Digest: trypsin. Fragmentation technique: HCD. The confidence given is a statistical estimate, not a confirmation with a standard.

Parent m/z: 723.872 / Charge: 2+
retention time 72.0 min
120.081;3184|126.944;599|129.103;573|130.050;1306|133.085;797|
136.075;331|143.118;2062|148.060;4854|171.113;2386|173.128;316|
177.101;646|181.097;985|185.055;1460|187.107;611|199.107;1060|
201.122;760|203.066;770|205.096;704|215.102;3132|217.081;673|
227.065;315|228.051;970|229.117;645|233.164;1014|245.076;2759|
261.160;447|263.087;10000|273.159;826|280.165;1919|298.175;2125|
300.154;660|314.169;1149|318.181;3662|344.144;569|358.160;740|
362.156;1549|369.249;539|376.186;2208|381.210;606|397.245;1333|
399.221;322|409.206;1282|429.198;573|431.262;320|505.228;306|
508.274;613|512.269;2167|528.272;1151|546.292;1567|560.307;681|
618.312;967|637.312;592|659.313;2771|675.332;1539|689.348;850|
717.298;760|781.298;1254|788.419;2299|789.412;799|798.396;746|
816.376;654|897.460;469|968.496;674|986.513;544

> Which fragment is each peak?
263.087 y2+; 148.060 y1+; 318.181 b3+; 120.081 imm(F); 215.102 int. VD; 245.076 y2-H2O+; 171.113 b2+; 788.419 b7+; 376.186 int. FID; 512.269 int. PTVVD; 298.175 int. PTV; 143.118 a2+; 280.165 int. PTV-H2O; 546.292 b5+; 362.156 y3+; 397.245 int. PTVV; 130.050 y1-H2O+; 314.169 int. VVD; 199.107 int. PT; 233.164 int. FI-CO; 181.097 int. PT-H2O; 201.122 int. TV; 358.160 int. DLE; 229.117 int. ID; 187.107 int. VD-CO; 344.144 y3-H2O+; 986.513 b9+; 261.160 int. FI; 431.262 b4+; 173.128 int. TV-CO

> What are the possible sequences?
AVFIDLEPTVVDE
Probability: 98%